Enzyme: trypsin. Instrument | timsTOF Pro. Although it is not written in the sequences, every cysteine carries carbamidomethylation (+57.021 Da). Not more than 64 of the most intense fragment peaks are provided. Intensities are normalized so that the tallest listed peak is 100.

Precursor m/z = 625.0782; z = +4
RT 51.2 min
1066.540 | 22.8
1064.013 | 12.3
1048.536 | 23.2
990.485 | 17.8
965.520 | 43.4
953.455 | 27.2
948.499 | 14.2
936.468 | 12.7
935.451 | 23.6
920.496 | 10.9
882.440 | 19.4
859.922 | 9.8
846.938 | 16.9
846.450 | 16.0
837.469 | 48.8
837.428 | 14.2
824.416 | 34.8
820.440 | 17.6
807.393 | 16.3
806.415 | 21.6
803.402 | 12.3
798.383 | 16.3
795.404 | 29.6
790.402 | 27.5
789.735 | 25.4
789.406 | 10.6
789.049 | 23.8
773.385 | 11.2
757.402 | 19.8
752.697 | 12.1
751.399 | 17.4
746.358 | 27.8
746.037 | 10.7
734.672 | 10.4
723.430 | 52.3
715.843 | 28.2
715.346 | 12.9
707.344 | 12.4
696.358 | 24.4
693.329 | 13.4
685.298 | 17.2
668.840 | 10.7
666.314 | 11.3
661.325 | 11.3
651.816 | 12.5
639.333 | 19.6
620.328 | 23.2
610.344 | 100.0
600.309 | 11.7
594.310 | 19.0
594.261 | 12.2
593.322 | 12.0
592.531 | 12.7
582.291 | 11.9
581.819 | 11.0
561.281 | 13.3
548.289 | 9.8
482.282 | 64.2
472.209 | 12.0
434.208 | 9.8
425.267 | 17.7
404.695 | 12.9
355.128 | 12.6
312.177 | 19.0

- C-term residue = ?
  R, arginine.

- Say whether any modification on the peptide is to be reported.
  No, nothing to report.

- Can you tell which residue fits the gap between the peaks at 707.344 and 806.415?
  A difference of 99.071 is observed; it matches valine (V), residue mass 99.068.

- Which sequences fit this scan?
  IDQVNHVLELDQQQNIQGLHR
Confidence: firm

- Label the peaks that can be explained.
  y2 (312.177), y3 (425.267), y4 (482.282), y5-NH3 (593.322), y5 (610.344), y11^2 (668.840), b6 (707.344), y6 (723.430), y20^3 (795.404), b7 (806.415), y7-NH3 (820.440), y14-H2O^2 (837.428), y7 (837.469), y14^2 (846.450), y8-NH3 (948.499), y8 (965.520), b9 (1048.536)
Likely also present: LQQFFNHHMFVLEQEEYKK (4+), giving y5 (696.358), y6 (824.416), y7 (953.455), y8 (1066.540)